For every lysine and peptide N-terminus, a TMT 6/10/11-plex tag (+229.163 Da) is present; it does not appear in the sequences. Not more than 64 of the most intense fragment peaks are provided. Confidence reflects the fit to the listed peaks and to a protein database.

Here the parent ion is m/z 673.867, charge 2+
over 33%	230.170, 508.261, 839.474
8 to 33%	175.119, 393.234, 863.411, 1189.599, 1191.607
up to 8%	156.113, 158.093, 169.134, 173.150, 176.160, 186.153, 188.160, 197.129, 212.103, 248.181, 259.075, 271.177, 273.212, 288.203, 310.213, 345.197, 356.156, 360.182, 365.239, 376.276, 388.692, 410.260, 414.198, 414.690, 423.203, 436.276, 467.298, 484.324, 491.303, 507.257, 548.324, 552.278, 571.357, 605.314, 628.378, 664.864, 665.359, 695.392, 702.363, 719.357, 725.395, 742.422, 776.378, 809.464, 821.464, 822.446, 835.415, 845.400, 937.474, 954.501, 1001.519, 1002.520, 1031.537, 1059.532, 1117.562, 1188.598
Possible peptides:
1) YDPNGSPVLR [99%]
Calculated monoisotopic mass: 1345.7193 Da
Explained intensity: 77%
Cleavages seen: 8 of 9
Ion assignments:
y1-NH3: 158.093
internal-PV-CO: 169.134
y1: 175.119
internal-PV: 197.129
internal-PN: 212.103
tag ion: 230.170
y2-NH3: 271.177
y2: 288.203
internal-PVL: 310.213
internal-PNGS: 356.156
a1: 365.239
b1: 393.234
y4-NH3: 467.298
y4: 484.324
b2: 508.261
internal-PNGSPV: 552.278
y5: 571.357
b3: 605.314
y6: 628.378
p-H2O++: 664.864
p-NH3++: 665.359
b4: 719.357
y7-NH3: 725.395
y7: 742.422
b5: 776.378
y8-H2O: 821.464
y8-NH3: 822.446
a6: 835.415
y8: 839.474
b6-H2O: 845.400
b6: 863.411
y9-NH3: 937.474
y9: 954.501
a8: 1031.537
b8: 1059.532

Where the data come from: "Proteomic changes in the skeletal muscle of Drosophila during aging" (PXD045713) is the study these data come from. This sample is of Drosophila melanogaster origin. The sample: run type: fraction series; strain: w1118; material: thorax (skeletal muscle), male; mixed conditions: age 1 week and 8 weeks; fraction: 15. Proteins were proteolysed with trypsin. MS instrument: Orbitrap Fusion | fragmentation: HCD.